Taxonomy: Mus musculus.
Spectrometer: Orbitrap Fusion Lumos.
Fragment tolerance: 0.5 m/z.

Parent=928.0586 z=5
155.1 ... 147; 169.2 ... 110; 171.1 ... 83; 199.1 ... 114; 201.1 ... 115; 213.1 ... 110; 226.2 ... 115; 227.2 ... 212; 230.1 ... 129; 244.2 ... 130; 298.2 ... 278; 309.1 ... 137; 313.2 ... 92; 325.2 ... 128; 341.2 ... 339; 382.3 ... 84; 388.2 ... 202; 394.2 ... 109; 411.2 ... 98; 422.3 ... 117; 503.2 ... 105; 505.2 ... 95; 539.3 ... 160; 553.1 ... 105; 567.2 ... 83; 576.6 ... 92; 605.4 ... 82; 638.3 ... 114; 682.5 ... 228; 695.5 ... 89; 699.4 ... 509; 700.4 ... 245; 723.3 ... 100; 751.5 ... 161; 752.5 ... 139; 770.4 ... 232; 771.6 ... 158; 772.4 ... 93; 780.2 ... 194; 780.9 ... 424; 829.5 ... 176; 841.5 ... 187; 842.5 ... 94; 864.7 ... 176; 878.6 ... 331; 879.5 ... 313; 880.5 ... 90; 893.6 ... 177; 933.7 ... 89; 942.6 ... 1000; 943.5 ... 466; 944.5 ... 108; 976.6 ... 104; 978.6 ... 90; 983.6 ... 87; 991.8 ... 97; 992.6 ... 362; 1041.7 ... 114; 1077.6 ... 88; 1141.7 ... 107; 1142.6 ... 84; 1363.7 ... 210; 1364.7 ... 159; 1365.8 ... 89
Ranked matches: {"TQT[+79.9663]EGPRHSEEGLGPVQVVAEIPDQPEALQPGPGITAAPVDSGPK": "70%", "TQTEGPRHS[+79.9663]EEGLGPVQVVAEIPDQPEALQPGPGITAAPVDSGPK": "25%"}
Too few site-determining ions to place the modification firmly.
Taxon: Mus musculus | Measured neutral mass: 4635.257 Da
What each peak is (first sequence):
- 213.1: b2-NH3
- 227.2: y2-NH3
- 230.1: b2
- 244.2: y2
- 313.2: b3-H3PO4
- 388.2: y4
- 411.2: b3
- 503.2: y5
- 605.4: y13++
- 682.5: y15++
- 695.5: b12++
- 699.4: y7
- 700.4: y7 iso1
- 770.4: y8
- 841.5: y9
- 842.5: y9 iso1
- 878.6: b16++
- 893.6: b17-H3PO4++
- 942.6: y10 or b17++
- 976.6: b9-H3PO4
- 1041.7: b19++
- 1141.7: b21++
- 1363.7: y15
- 1364.7: y15 iso1